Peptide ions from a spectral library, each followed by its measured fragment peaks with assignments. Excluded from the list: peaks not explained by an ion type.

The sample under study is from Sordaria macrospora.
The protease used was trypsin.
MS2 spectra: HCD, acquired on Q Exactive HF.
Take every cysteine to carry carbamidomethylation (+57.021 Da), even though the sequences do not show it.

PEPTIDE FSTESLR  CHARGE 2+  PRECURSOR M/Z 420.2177
- 692.355 (114) (y6+),
- 674.340 (12) (y6-H2O+),
- 605.329 (185) (y5+),
- 504.279 (92) (y4+),
- 486.264 (13) (y4-H2O+),
- 375.237 (125) (y3+),
- 358.211 (13) (y3-NH3+),
- 288.202 (14) (y2+),
- 235.108 (43) (b2+),
- 217.097 (23) (b2-H2O+),
- 207.114 (196) (a2+),
- 201.124 (20) (internal-SL),
- 175.119 (115) (y1+),
- 158.093 (17) (y1-NH3+),
- 120.081 (999) (F immonium),
- 86.097 (76) (L/I immonium),
- 84.045 (19) (E-H2O immonium),
- 74.061 (42) (T immonium)
Posterior probability: 0.99

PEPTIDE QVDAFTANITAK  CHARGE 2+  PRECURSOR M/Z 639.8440
- 1051.547 (413) (y10+),
- 936.513 (145) (y9+),
- 865.483 (394) (y8+),
- 829.390 (205) (b8-H2O+),
- 733.356 (81) (b7+),
- 718.412 (619) (y7+),
- 630.834 (106) (prec-H2O++),
- 617.363 (331) (y6+),
- 546.327 (206) (y5+),
- 432.281 (133) (y4+),
- 400.220 (100) (internal-TANI),
- 397.172 (272) (b4-NH3+),
- 396.189 (160) (b4-H2O+),
- 326.135 (681) (b3-NH3+),
- 325.151 (232) (b3-H2O+),
- 319.198 (460) (y3+),
- 287.136 (120) (internal-TAN),
- 228.135 (265) (b2+),
- 218.150 (293) (y2+),
- 211.109 (359) (b2-NH3+),
- 210.125 (161) (b2-H2O+),
- 200.140 (999) (a2+),
- 147.113 (339) (y1+),
- 130.087 (115) (y1-NH3+),
- 129.103 (266) (y1-H2O+),
- 120.081 (479) (F immonium),
- 101.072 (188) (a1+)
Posterior probability: 0.99

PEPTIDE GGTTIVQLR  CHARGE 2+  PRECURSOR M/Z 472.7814
- 729.467 (196) (y6+),
- 628.416 (412) (y5+),
- 515.332 (999) (y4+),
- 416.261 (330) (y3+),
- 299.136 (245) (b4-H2O+),
- 288.204 (54) (y2+),
- 271.176 (56) (y2-NH3+),
- 216.098 (61) (b3+),
- 198.087 (69) (b3-H2O+),
- 175.121 (333) (y1+),
- 158.092 (64) (y1-NH3+),
- 86.097 (906) (L/I immonium),
- 84.045 (155) (Q-NH3 immonium),
- 74.061 (173) (T immonium),
- 72.082 (328) (V immonium)
Posterior probability: 0.99

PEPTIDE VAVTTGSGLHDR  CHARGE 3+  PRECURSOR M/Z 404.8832
- 943.453 (197) (y9+),
- 842.423 (338) (y8+),
- 741.365 (689) (y7+),
- 684.339 (212) (y6+),
- 597.310 (182) (y5+),
- 540.286 (85) (y4+),
- 427.205 (255) (y3+),
- 290.146 (96) (y2+),
- 203.103 (68) (internal-TT),
- 201.124 (211) (internal-VT),
- 185.093 (108) (internal-TT-H2O),
- 183.113 (86) (internal-VT-H2O),
- 175.122 (363) (y1+),
- 173.128 (214) (internal-VT-CO),
- 171.113 (680) (b2+),
- 159.077 (53) (internal-TG),
- 143.118 (999) (a2+),
- 110.072 (84) (H immonium),
- 86.097 (195) (L/I immonium)
Posterior probability: 0.99

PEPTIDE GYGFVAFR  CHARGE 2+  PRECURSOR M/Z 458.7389
- 696.384 (440) (y6+),
- 639.359 (37) (y5+),
- 492.295 (302) (y4+),
- 393.226 (199) (y3+),
- 376.199 (70) (y3-NH3+),
- 322.189 (37) (y2+),
- 305.162 (75) (y2-NH3+),
- 304.166 (64) (internal-GFV),
- 278.114 (103) (b3+),
- 221.093 (186) (b2+),
- 219.114 (27) (internal-AF),
- 205.097 (35) (internal-GF),
- 193.098 (999) (a2+),
- 191.119 (29) (internal-AF-CO),
- 177.103 (124) (internal-GF-CO),
- 175.120 (183) (y1+),
- 158.093 (33) (y1-NH3+),
- 136.076 (915) (Y immonium),
- 120.082 (227) (F immonium),
- 72.082 (220) (V immonium)
Posterior probability: 0.99

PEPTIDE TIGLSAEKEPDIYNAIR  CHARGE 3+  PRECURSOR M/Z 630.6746
- 1218.632 (99) (y10+),
- 1090.559 (179) (y9+),
- 961.514 (531) (y8+),
- 749.426 (149) (y6+),
- 636.343 (104) (y5+),
- 458.227 (50) (internal-AEKE),
- 455.213 (46) (internal-EPDI),
- 326.171 (150) (internal-PDI),
- 272.160 (110) (b3+),
- 258.145 (52) (internal-EK),
- 240.134 (137) (internal-EK-H2O),
- 215.139 (454) (b2+),
- 213.088 (91) (internal-PD),
- 201.125 (36) (internal-LS),
- 197.129 (113) (b2-H2O+),
- 187.145 (999) (a2+),
- 175.120 (164) (y1+),
- 171.113 (44) (internal-IG),
- 143.118 (153) (internal-IG-CO)
Posterior probability: 0.99